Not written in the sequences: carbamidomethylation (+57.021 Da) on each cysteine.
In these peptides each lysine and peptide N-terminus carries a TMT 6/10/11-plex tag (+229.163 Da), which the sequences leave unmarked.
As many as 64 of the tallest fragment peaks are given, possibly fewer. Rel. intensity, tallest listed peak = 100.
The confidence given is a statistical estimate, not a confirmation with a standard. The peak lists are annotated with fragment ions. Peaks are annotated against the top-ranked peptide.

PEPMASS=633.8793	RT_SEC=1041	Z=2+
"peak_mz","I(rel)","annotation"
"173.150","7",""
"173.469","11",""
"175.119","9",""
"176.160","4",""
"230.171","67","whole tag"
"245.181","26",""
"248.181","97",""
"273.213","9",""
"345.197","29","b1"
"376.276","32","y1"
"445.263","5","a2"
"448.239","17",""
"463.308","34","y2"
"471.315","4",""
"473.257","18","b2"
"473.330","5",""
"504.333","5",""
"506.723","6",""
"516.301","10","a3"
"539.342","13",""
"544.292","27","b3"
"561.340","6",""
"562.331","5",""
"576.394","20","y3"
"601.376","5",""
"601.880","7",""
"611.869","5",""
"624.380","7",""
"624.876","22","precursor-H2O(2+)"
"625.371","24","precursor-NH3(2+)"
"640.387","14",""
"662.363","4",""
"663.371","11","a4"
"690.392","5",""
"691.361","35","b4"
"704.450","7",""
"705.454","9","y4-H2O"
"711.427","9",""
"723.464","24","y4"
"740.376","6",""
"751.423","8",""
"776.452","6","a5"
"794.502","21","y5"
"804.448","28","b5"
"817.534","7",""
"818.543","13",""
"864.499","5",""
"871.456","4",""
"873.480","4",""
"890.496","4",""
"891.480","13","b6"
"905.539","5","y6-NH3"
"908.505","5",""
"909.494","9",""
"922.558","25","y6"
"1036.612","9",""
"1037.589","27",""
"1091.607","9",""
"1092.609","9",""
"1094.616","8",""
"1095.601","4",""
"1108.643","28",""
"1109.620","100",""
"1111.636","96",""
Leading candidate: DQAFISK (almost certain)
Modifications: only the fixed ones | Cleavages seen: 6 of 6 | From protein: Guanosine nucleotide diphosphate dissociation inhibitor (CHLRE_09g388467v5, A8J146) | Location: 397-403 | Organism: Chlamydomonas reinhardtii

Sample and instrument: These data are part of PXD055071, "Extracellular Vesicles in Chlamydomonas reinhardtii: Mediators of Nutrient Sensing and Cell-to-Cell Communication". The sample is from Chlamydomonas reinhardtii. Protein digestion was performed with trypsin. Acquisition details: instrument Orbitrap Fusion, fragmentation HCD.